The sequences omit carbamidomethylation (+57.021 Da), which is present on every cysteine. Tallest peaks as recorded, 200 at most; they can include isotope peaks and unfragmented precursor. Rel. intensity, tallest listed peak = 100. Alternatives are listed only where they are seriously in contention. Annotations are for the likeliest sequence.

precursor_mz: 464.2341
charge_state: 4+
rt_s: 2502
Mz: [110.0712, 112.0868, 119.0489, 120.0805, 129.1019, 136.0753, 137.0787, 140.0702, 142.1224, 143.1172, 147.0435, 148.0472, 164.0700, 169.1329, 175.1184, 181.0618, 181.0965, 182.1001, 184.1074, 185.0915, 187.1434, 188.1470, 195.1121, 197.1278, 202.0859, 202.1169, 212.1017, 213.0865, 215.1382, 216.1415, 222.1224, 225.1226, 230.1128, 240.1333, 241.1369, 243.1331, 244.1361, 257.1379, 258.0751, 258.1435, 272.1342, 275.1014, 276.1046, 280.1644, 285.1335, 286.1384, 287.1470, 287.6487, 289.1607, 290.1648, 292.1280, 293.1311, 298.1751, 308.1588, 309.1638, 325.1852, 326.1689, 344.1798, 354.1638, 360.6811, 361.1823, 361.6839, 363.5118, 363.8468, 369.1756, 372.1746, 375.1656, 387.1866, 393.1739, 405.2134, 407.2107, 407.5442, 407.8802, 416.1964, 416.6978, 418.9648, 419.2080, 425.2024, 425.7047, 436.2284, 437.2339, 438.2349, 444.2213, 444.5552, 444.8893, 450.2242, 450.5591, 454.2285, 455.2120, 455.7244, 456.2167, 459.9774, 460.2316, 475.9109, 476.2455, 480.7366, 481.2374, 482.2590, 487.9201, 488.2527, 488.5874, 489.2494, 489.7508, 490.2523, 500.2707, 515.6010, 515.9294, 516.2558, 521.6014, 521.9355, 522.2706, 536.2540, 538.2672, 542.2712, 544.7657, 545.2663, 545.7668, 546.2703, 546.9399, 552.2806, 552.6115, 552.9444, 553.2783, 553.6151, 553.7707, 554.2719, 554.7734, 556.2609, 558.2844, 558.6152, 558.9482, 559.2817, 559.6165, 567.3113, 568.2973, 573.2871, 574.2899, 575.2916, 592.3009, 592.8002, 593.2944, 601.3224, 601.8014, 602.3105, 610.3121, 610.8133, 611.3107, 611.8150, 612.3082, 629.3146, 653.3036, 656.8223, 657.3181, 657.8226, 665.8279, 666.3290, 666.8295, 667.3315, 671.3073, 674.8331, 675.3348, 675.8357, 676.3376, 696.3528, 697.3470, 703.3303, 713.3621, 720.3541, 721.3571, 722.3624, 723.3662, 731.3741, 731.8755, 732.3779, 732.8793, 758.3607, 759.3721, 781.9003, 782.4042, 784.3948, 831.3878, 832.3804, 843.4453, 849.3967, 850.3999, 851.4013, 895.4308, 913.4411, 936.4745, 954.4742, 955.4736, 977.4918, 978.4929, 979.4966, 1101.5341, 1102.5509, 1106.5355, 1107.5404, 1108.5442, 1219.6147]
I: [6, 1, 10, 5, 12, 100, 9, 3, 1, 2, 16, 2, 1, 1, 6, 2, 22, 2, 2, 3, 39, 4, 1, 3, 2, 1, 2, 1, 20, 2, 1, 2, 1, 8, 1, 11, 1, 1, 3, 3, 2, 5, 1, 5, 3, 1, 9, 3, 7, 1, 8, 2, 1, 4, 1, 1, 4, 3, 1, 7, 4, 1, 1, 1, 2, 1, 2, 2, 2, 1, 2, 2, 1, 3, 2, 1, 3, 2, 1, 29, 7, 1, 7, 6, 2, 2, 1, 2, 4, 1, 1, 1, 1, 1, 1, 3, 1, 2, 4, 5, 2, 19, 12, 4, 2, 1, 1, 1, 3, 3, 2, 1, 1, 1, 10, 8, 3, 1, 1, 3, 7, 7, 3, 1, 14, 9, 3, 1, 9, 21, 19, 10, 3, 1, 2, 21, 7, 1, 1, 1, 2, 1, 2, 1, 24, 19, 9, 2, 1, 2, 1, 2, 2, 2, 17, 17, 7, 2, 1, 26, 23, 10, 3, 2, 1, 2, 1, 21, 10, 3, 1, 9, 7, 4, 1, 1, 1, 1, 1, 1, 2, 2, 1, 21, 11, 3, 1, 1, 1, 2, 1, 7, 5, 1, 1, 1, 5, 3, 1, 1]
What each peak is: 110.07 (imm(H)) | 112.09 (imm(R-NH3)) | 120.08 (imm(F)) | 136.08 (imm(Y)) | 137.08 (imm(Y) isotope) | 175.12 (y1) | 187.14 (int. TL-CO) | 188.15 (int. TL-CO isotope) | 197.13 (int. TL-H2O) | 202.12 (int. QT-CO) | 212.10 (int. QT-H2O) | 215.14 (int. TL) | 216.14 (int. TL isotope) | 225.12 (int. LE-H2O) | 230.11 (int. QT) | 240.13 (int. EK-H2O) | 241.14 (int. EK-H2O isotope) | 243.13 (int. LE) | 244.14 (int. LE isotope) | 257.14 (int. FH-CO) | 258.14 (int. EK) | 272.13 (y2-NH3) | 275.10 (b2-NH3) | 276.10 (b2-NH3 isotope) | 285.13 (int. FH) | 286.14 (int. FH isotope) | 287.15 (y4^2) | 287.65 (y4^2 isotope) | 289.16 (y2) | 290.16 (y2 isotope) | 292.13 (b2) | 293.13 (b2 isotope) | 326.17 (int. TLE-H2O) | 344.18 (int. TLE) | 354.16 (int. ELE-H2O) | 360.68 (y5^2) | 361.18 (y5^2 isotope) | 361.68 (y5^2 2nd isotope) | 369.18 (int. EKE-H2O) | 372.17 (int. ELE) | 375.17 (b3-H2O) | 387.19 (int. EKE) | 393.17 (b3) | 405.21 (int. KEF) | 407.21 (y9^3) | 407.54 (y9^3 isotope) | 407.88 (y9^3 2nd isotope) | 416.20 (y6-H2O^2) | 416.70 (y6-H2O^2 isotope) | 425.20 (y6^2) | 425.70 (y6^2 isotope) | 436.23 (y3) | 437.23 (y3 isotope) | 438.23 (y3 2nd isotope) | 450.22 (y10^3) | 450.56 (y10^3 isotope) | 459.98 (prec-NH3^4) | 460.23 (prec-NH3^4 isotope) | 480.74 (y7-NH3^2) | 481.24 (y7-NH3^2 isotope) | 487.92 (y11^3) | 488.25 (b4-H2O) | 489.25 (y7^2) | 489.75 (y7^2 isotope) | 490.25 (y7^2 2nd isotope) | 500.27 (int. ELEK) | 521.60 (y12^3) | 521.94 (y12^3 isotope) | 522.27 (y12^3 2nd isotope) | 542.27 (int. KEFH) | 544.77 (y8-H2O^2) | 545.27 (y8-H2O^2 isotope) | 545.77 (y8-H2O^2 2nd isotope) | 546.27 (y8-H2O^2 3rd isotope) | 553.77 (y8^2) | 554.27 (y8^2 isotope) | 554.77 (y8^2 2nd isotope) | 556.26 (y4-NH3) | 573.29 (y4) | 574.29 (y4 isotope) | 575.29 (y4 2nd isotope) | 601.80 (y9-NH3^2) | 610.31 (y9^2) | 610.81 (y9^2 isotope) | 611.31 (y9^2 2nd isotope) | 611.82 (y9^2 3rd isotope) | 665.83 (y10-H2O^2) | 666.33 (y10-H2O^2 isotope) | 666.83 (y10-H2O^2 2nd isotope) | 667.33 (y10-H2O^2 3rd isotope) | 674.83 (y10^2) | 675.33 (y10^2 isotope) | 675.84 (y10^2 2nd isotope) | 676.34 (y10^2 3rd isotope) | 703.33 (y5-NH3) | 720.35 (y5) | 721.36 (y5 isotope) | 722.36 (y5 2nd isotope) | 723.37 (y5 3rd isotope) | 731.37 (y11^2) | 731.88 (y11^2 isotope) | 732.38 (y11^2 2nd isotope) | 732.88 (y11^2 3rd isotope) | 781.90 (y12^2) | 782.40 (y12^2 isotope) | 831.39 (y6-H2O) | 849.40 (y6) | 850.40 (y6 isotope) | 851.40 (y6 2nd isotope) | 977.49 (y7) | 978.49 (y7 isotope) | 979.50 (y7 2nd isotope) | 1106.54 (y8) | 1107.54 (y8 isotope) | 1108.54 (y8 2nd isotope) | 1219.61 (y9)
First choice: YQTLELEKEFHFNR (confidence 99%)
Modified residues: none
Molecular formula: C85H124N22O25
Cleavages seen: 12 of 13
Neutral mass: 1852.907 Da

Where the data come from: The sample comes from Homo sapiens. Protease for the digest: trypsin. Precursors were fragmented using HCD.